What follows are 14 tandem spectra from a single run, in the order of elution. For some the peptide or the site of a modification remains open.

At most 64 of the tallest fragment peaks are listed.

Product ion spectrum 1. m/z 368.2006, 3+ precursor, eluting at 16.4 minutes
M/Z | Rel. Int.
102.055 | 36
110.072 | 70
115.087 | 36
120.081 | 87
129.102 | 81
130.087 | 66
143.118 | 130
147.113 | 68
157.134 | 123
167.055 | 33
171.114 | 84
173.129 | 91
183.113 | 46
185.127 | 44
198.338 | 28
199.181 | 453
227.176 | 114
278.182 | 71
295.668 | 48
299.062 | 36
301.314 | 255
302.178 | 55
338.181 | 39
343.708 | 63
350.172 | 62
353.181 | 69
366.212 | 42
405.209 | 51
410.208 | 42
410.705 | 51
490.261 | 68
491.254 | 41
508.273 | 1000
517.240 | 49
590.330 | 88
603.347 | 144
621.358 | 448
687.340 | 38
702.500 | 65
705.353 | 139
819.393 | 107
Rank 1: VALNDGETRK
Confidence: 0.99
Runners-up: n/a
Mass error: +1.9 ppm; Share of listed intensity explained: 21%; Neutral mass: 1101.580 Da
Ion assignments: y1+ (147.113) | y5+ (590.330) | y5++ (295.668) | y6+ (705.353) | y6++ (353.181) | y7+ (819.393) | y7++ (410.208) | b2+ (171.114) | y1-H2O+ (129.102) | y1-NH3+ (130.087) | y6-H2O+ (687.340) | a2+ (143.118) | Imm-E (102.055)

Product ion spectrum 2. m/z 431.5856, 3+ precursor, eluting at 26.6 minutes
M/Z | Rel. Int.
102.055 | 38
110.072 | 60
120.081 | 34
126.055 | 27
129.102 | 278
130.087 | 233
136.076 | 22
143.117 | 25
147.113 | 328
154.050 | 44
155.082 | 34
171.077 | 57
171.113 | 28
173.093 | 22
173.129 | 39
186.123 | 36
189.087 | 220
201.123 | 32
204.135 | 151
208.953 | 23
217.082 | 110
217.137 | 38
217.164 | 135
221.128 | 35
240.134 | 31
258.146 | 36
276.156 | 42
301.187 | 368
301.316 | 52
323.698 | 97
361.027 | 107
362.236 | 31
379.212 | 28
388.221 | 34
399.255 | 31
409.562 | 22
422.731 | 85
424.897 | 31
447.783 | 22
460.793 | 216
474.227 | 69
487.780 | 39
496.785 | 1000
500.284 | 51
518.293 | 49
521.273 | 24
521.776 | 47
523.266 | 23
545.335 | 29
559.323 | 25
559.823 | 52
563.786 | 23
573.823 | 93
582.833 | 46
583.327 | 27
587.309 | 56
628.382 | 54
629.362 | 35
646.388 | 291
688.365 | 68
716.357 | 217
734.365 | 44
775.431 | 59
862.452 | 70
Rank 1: ISLRPRPGDPGK
Confidence: 0.80
Runners-up: n/a
Neutral mass: 1291.735 Da
Ion assignments: y1+ (147.113) | y2+ (204.135) | y3+ (301.187) | b2+ (201.123) | b6++ (362.236) | b9++ (496.785) | b11++ (573.823) | y1-H2O+ (129.102) | y1-NH3+ (130.087) | y2-H2O+ (186.123) | b9-H2O++ (487.780) | a2+ (173.129) | PG internal (155.082) | PRPGD internal (523.266)

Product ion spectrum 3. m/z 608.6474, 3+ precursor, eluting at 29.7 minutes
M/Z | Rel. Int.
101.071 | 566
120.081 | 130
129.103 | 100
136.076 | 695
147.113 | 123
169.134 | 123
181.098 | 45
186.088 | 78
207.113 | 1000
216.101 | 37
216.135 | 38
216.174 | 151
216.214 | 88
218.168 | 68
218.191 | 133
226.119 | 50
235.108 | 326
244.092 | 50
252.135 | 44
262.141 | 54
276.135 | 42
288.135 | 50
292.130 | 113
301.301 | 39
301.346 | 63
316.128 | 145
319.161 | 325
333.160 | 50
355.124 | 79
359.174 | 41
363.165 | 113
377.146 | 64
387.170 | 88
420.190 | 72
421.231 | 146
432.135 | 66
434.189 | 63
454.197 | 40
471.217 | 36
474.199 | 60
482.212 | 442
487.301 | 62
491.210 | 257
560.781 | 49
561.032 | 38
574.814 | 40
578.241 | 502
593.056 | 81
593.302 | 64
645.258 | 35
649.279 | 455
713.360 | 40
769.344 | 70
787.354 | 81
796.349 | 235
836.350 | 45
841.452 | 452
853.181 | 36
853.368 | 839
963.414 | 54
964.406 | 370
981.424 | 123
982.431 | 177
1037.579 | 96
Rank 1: QN[Deamidated]QVSTQPVPQEPSRK
Confidence: 0.50
Runners-up: n/a
Neutral mass: 1822.920 Da
Ion assignments: y1+ (147.113) | y4+ (487.301) | y7+ (841.452) | y7++ (421.231) | y9+ (1037.579) | b2+ (244.092) | b4+ (471.217) | b7+ (787.354) | y1-H2O+ (129.103) | y10-NH3++ (574.814) | b3-NH3+ (355.124) | b4-NH3+ (454.197) | b7-H2O+ (769.344) | a1+ (101.071) | a2+ (216.101)

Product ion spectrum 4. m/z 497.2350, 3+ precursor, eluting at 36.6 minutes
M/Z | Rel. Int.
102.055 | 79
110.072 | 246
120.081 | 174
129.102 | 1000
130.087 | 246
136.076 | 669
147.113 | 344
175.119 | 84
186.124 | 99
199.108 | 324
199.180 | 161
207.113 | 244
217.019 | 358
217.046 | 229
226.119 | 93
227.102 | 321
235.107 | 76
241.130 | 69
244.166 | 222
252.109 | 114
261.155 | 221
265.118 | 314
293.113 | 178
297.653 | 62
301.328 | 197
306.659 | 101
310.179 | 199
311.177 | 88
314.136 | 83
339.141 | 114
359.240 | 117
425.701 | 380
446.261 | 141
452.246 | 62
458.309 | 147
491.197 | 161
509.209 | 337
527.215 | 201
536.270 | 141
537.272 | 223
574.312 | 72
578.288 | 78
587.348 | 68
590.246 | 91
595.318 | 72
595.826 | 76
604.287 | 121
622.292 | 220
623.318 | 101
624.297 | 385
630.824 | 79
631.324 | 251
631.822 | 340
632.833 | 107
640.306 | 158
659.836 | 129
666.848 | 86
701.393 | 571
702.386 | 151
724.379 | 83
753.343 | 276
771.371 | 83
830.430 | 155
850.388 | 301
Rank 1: GGHSSTLPESFENK
Confidence: 0.99
Runners-up: n/a
Mass error: -0.9 ppm; Share of listed intensity explained: 39%; Neutral mass: 1488.683 Da
Ion assignments: y1+ (147.113) | y2+ (261.155) | y4+ (537.272) | y5+ (624.297) | y6+ (753.343) | y7+ (850.388) | y7++ (425.701) | b3+ (252.109) | b4+ (339.141) | b7+ (640.306) | y1-H2O+ (129.102) | y1-NH3+ (130.087) | b6-H2O+ (509.209) | b7-H2O+ (622.292) | PES internal (314.136) | PESFE internal (590.246) | Imm-E (102.055) | Imm-H (110.072) | Imm-F (120.081)

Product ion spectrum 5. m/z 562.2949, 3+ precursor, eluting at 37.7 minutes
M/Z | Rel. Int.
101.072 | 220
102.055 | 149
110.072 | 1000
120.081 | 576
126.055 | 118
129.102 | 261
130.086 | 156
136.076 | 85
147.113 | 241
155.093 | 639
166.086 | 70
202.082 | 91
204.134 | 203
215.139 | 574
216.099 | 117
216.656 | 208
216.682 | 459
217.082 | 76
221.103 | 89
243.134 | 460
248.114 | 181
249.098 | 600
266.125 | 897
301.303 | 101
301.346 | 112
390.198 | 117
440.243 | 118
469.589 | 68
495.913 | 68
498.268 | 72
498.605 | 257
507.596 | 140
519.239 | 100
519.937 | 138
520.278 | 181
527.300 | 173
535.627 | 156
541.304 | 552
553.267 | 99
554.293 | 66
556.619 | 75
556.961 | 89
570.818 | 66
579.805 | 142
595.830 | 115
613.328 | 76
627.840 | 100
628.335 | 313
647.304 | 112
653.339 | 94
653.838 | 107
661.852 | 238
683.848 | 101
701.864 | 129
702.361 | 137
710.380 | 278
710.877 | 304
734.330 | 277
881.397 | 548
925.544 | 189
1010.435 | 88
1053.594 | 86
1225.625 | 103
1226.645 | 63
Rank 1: HQPPPIRNLHQSNF
Confidence: 0.90
Runners-up: n/a
Mass error: +2.1 ppm; Share of listed intensity explained: 38%; Neutral mass: 1683.863 Da
Ion assignments: y1+ (166.086) | y10++ (613.328) | y11++ (661.852) | y12++ (710.380) | b2+ (266.125) | b9+ (1053.594) | b9++ (527.300) | b10++ (595.830) | y12-NH3++ (701.864) | b2-H2O+ (248.114) | b2-NH3+ (249.098) | b6-NH3+ (653.339) | precursor-NH3+++ (556.619) | Imm-Q (101.072) | Imm-H (110.072) | Imm-F (120.081) | y12-NH3++ iso1 (702.361) | y12++ iso1 (710.877)

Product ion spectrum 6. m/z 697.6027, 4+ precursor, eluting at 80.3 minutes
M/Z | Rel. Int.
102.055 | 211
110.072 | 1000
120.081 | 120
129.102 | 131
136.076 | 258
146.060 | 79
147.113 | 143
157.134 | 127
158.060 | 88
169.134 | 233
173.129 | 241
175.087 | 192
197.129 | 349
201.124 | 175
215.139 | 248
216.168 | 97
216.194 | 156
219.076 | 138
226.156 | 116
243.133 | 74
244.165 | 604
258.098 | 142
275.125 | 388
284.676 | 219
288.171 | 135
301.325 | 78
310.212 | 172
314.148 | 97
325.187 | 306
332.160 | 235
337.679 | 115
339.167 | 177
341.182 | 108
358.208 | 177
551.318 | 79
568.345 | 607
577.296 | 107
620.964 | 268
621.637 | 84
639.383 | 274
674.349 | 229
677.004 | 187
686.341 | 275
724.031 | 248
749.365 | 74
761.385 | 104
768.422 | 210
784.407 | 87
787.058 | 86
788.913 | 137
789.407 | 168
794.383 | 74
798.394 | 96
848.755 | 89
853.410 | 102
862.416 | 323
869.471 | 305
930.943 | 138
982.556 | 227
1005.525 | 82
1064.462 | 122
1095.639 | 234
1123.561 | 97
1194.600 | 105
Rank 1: ELNALQGRVAELEHGSSAYSPPDAFK as its M+1 isotope
Confidence: 0.90
Runners-up: n/a
Share of listed intensity explained: 26%; Neutral mass: 2786.382 Da (M+1 peak)
Ion assignments: y1+ (147.113) | y5+ (577.296) | y6+ (674.349) | y6++ (337.679) | y7+ (761.385) | y21+++ (749.365) | y22+++ (787.058) | y24+++ (848.755) | b2+ (243.133) | y1-H2O+ (129.102) | y15-H2O++ (794.383) | b3-H2O+ (339.167) | a1+ (102.055) | a2+ (215.139) | Imm-H (110.072) | Imm-F (120.081) | Imm-Y (136.076)

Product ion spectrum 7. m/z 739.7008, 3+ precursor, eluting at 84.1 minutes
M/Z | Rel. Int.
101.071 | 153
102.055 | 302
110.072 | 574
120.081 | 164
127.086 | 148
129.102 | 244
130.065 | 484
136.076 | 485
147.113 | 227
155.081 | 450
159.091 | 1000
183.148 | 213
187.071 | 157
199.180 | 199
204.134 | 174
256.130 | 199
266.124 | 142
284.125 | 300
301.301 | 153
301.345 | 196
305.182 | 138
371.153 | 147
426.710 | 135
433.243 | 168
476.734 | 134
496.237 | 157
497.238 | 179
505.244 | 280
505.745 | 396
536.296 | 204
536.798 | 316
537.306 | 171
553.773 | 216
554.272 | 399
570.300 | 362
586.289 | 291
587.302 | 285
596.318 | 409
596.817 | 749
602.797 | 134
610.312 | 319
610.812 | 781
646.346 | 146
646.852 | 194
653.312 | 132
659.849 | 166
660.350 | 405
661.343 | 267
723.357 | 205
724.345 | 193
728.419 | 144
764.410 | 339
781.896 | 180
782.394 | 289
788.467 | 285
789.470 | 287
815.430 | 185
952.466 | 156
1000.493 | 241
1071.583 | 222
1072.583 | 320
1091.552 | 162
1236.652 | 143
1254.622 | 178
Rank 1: IEGCHICTSVTPGEPQVFLGK as its M+2 isotope
Confidence: 0.45
Runners-up: n/a
Neutral mass: 2216.081 Da (M+2 peak)
Ion assignments: y1+ (147.113) | y2+ (204.134) | y7+ (788.467) | y10+ (1071.583) | y10++ (536.296) | y15++ (781.896) | b6+ (653.312) | y1-H2O+ (129.102) | Imm-Q (101.071) | Imm-E (102.055) | Imm-H (110.072) | Imm-F (120.081) | y10++ iso1 (536.798) | y15++ iso1 (782.394) | y7+ iso1 (789.470) | y10+ iso1 (1072.583)

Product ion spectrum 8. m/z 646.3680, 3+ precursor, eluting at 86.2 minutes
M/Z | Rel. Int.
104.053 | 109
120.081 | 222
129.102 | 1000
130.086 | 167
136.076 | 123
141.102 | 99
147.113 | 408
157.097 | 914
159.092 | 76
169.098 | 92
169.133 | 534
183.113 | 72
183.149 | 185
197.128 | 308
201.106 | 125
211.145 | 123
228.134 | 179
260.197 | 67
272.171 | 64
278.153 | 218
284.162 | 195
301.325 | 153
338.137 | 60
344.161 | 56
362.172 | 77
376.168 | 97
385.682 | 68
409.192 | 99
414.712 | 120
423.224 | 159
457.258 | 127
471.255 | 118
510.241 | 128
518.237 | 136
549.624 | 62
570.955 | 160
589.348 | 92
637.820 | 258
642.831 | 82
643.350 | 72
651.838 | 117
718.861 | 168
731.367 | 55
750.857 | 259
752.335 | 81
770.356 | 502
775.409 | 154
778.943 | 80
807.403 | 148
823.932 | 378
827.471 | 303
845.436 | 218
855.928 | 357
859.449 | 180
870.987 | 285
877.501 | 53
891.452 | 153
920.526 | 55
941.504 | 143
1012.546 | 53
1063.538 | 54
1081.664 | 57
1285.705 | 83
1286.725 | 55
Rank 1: PVSPGTITCPLRTPGSLLK
Confidence: 0.90
Runners-up: n/a
Mass error: +0.3 ppm; Share of listed intensity explained: 30%; Neutral mass: 1936.082 Da
Ion assignments: y1+ (147.113) | y2+ (260.197) | y10+ (1081.664) | y15++ (778.943) | y16++ (827.471) | y17++ (870.987) | y18++ (920.526) | b2+ (197.128) | b3+ (284.162) | y1-H2O+ (129.102) | y1-NH3+ (130.086) | a2+ (169.133)

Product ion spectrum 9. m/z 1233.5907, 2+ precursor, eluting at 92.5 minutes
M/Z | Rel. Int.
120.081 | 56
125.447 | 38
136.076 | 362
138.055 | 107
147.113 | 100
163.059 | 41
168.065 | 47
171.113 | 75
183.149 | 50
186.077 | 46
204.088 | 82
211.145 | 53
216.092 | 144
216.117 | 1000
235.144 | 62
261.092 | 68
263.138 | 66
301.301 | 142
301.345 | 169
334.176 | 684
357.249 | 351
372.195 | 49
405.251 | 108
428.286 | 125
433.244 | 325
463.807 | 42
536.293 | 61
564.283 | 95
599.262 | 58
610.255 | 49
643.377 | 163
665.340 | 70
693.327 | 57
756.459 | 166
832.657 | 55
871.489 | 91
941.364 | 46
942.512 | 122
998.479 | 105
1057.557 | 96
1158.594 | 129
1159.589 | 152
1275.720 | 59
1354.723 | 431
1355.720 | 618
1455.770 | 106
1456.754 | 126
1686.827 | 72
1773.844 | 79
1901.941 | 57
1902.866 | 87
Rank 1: GIYVMESDDTPVTDADLSQAPIK as its M+1 isotope
Confidence: 0.99
Runners-up: n/a
Share of listed intensity explained: 62%; Neutral mass: 2465.167 Da (M+1 peak)
Ion assignments: y1+ (147.113) | y3+ (357.249) | y4+ (428.286) | y6+ (643.377) | y7+ (756.459) | y8+ (871.489) | y10+ (1057.557) | y11+ (1158.594) | y13+ (1354.723) | y14+ (1455.770) | b2+ (171.113) | b3+ (334.176) | b4+ (433.244) | b5+ (564.283) | b6+ (693.327) | a4+ (405.251) | a5+ (536.293) | PI-CO internal (183.149) | PI internal (211.145) | YV-CO internal (235.144) | ME internal (261.092) | YV internal (263.138) | PVTDAD internal (599.262) | Imm-Y (136.076) | y11+ iso1 (1159.589) | y13+ iso1 (1355.720)

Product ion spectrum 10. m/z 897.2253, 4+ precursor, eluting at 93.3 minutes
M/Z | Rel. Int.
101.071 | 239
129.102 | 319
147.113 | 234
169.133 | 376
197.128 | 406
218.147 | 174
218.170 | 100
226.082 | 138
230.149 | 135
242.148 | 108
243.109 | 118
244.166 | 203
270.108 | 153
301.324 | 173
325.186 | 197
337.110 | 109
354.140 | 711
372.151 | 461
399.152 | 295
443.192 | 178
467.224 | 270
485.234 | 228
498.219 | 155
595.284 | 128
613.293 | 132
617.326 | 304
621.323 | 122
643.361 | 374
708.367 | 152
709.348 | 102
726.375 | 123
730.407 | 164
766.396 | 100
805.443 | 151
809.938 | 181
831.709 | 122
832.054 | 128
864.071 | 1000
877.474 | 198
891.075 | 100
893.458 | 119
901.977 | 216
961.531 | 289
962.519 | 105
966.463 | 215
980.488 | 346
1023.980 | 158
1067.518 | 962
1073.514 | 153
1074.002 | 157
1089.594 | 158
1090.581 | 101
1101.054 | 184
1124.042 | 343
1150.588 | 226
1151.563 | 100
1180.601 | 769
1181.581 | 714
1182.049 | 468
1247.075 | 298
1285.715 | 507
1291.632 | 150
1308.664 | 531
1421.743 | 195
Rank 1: TKPVAFAVRTNVGYNPSPGDEVPVQGVAITFEPK as its M+1 isotope
Confidence: 0.90
Runners-up: n/a
Share of listed intensity explained: 21%; Neutral mass: 3584.872 Da (M+1 peak)
Ion assignments: y1+ (147.113) | y2+ (244.166) | y5+ (621.323) | y7+ (805.443) | y9+ (961.531) | y10+ (1089.594) | y12+ (1285.715) | y12++ (643.361) | b2+ (230.149) | b15++ (809.938) | b17++ (901.977) | b21++ (1101.054) | b22++ (1150.588) | y1-H2O+ (129.102) | Imm-Q (101.071)

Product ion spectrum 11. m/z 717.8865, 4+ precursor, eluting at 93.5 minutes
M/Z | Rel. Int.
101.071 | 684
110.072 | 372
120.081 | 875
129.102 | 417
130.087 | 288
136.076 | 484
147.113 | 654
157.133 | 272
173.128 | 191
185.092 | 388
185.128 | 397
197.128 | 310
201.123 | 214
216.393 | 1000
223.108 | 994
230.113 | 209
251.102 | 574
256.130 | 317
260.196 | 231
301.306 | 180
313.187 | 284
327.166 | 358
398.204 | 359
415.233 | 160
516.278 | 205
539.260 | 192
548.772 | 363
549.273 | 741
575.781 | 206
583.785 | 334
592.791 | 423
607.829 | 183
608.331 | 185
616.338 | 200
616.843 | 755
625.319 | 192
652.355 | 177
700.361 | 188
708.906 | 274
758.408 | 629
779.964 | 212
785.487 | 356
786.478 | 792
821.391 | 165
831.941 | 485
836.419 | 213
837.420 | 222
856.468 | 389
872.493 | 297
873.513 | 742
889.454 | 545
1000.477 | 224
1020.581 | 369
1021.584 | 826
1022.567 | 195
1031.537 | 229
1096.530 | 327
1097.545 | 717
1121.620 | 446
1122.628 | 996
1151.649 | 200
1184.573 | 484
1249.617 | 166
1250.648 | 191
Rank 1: [Acetyl]-AAAAAAPGGGGGEPRGTAGVVPVVPGEVEVVK
Confidence: 0.40
Runners-up: n/a
Neutral mass: 2867.517 Da
Ion assignments: y1+ (147.113) | y3++ (173.128) | y8+ (856.468) | b2+ (185.092) | b3+ (256.130) | b4+ (327.166) | b5+ (398.204) | y1-H2O+ (129.102) | y1-NH3+ (130.087)

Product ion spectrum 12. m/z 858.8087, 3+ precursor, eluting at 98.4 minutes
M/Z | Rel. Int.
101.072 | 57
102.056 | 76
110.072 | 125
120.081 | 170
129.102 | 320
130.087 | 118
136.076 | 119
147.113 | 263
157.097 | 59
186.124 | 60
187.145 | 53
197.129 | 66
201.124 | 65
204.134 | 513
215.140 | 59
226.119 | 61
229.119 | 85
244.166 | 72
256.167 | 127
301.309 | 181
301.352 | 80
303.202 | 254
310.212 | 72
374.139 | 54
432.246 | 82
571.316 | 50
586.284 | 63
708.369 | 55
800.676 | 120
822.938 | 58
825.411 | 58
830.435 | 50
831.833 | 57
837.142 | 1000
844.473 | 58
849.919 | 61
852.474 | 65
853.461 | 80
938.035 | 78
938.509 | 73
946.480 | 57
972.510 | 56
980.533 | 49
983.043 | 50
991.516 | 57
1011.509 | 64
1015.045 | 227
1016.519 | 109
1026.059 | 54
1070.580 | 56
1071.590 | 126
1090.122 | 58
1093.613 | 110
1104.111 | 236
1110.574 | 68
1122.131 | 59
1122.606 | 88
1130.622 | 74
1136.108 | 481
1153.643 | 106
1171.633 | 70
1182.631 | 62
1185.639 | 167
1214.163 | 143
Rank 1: GVVVATGDRTVM[Oxidation]GRIATLASGLEVGK as its M+1 isotope
Confidence: 0.90
Runners-up: n/a
Share of listed intensity explained: 60%; Neutral mass: 2573.404 Da (M+1 peak)
Ion assignments: y1+ (147.113) | y2+ (204.134) | y3+ (303.202) | y4+ (432.246) | y18++ (938.035) | b2+ (157.097) | b3+ (256.167) | b14++ (708.369) | b21++ (1015.045) | b22++ (1071.590) | b23++ (1136.108) | b24++ (1185.639) | b25++ (1214.163) | y1-NH3+ (130.087) | y2-H2O+ (186.124) | b10-H2O+ (938.509) | a2+ (129.102) | precursor-CH4SO+++ (837.142) | precursor-H2O+++ (852.474) | TL-CO internal (187.145) | TL-H2O internal (197.129) | TV internal (201.124) | TL internal (215.140) | EV internal (229.119) | Imm-E (102.056)

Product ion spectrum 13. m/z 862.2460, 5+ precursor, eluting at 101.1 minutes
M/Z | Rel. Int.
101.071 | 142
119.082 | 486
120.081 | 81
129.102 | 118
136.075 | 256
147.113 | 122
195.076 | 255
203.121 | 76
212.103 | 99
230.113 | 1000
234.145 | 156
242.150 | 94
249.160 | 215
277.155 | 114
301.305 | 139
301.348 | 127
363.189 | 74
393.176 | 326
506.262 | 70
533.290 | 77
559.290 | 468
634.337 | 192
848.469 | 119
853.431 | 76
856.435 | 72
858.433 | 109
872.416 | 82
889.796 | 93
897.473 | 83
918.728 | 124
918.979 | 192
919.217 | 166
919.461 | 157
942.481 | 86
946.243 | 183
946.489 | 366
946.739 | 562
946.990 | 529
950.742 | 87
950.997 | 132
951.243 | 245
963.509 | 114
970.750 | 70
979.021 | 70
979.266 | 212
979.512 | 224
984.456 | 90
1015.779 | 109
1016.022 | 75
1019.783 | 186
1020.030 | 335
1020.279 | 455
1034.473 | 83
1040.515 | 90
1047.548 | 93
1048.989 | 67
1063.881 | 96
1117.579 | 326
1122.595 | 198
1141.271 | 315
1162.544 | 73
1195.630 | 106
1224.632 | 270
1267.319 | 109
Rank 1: TQYLQSYGPEHLLTFSN[Deamidated]LRRAGLLTEQAPGDTLTAVESK as its M+1 isotope
Confidence: 0.45
Runners-up: TQYLQSYGPEHLLTFSNLRRAGLLTEQ[Deamidated]APGDTLTAVESK as its M+1 isotope (confidence 0.15); TQYLQ[Deamidated]SYGPEHLLTFSNLRRAGLLTEQAPGDTLTAVESK as its M+1 isotope (confidence 0.15); TQYLQSYGPEHLLTFSNLRRAGLLTEQAPGDTLTAVESK as its M+2 isotope (confidence 0.10)
The extra dalton could be deamidation or an isotope peak.
Neutral mass: 4306.194 Da (M+1 peak)
Ion assignments for the leading candidate: y1+ (147.113) | y2+ (234.145) | y3+ (363.189) | y5+ (533.290) | y6+ (634.337) | y8+ (848.469) | y9+ (963.509) | y11+ (1117.579) | y11++ (559.290) | y19++ (950.997) | y31+++ (1122.595) | b2+ (230.113) | b3+ (393.176) | b4+ (506.262) | b28+++ (1063.881) | y1-H2O+ (129.102) | y19-NH3++ (942.481) | y20-H2O++ (1020.030) | b2-H2O+ (212.103) | precursor-H2O^5 (858.433) | LQ internal (242.150) | YL-CO internal (249.160) | YL internal (277.155) | Imm-Q (101.071) | Imm-F (120.081) | Imm-Y (136.075)

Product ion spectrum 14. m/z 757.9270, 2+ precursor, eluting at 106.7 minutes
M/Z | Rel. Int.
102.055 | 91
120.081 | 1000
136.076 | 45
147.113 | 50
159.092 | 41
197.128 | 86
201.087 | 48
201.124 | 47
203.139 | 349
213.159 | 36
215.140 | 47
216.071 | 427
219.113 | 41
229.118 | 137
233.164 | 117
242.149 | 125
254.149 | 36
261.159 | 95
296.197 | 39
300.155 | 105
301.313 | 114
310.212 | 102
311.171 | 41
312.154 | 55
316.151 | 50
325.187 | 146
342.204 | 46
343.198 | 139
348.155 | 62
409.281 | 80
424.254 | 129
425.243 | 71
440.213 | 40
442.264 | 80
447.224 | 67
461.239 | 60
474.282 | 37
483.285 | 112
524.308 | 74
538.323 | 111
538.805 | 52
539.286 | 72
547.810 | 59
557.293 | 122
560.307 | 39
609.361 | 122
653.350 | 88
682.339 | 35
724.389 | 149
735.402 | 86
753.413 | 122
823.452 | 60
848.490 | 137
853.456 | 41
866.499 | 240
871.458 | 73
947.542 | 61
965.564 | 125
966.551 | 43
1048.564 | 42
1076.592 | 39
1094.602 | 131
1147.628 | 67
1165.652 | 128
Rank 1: AGLTVDPVIVEAFLA
Confidence: 0.99
Runners-up: n/a
Mass error: +0.2 ppm; Share of listed intensity explained: 72%; Neutral mass: 1513.839 Da
Ion assignments: y2+ (203.139) | b3+ (242.149) | b4+ (343.198) | b5+ (442.264) | b6+ (557.293) | b8+ (753.413) | b9+ (866.499) | b10+ (965.564) | b11+ (1094.602) | b12+ (1165.652) | b4-H2O+ (325.187) | b5-H2O+ (424.254) | b6-H2O+ (539.286) | b8-H2O+ (735.402) | b9-H2O+ (848.490) | b11-H2O+ (1076.592) | b12-H2O+ (1147.628) | PV internal (197.128) | EA internal (201.087) | TV internal (201.124) | VI internal (213.159) | LT internal (215.140) | AF internal (219.113) | VE internal (229.118) | FL-CO internal (233.164) | FL internal (261.159) | VEA internal (300.155) | PVI internal (310.212) | VDP internal (312.154) | TVD internal (316.151) | IVE internal (342.204) | EAF internal (348.155) | PVIV internal (409.281) | VEAF internal (447.224) | EAFL internal (461.239) | PVIVE internal (538.323) | PVIVEA internal (609.361) | Imm-E (102.055) | Imm-F (120.081)

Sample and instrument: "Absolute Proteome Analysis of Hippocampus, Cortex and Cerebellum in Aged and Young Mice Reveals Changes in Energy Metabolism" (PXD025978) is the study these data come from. Organism: Mus musculus. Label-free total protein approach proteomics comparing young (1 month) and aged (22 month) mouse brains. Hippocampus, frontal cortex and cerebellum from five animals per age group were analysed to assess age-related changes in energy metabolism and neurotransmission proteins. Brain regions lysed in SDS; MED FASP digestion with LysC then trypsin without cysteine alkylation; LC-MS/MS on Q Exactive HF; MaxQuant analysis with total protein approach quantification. Experimental condition: strain: C57BL/10J; extract: SDS lysate, MED FASP LysC and trypsin digest. Digestion of the proteins employed trypsin. Peptides were fragmented with HCD and the spectra were recorded on Q Exactive HF.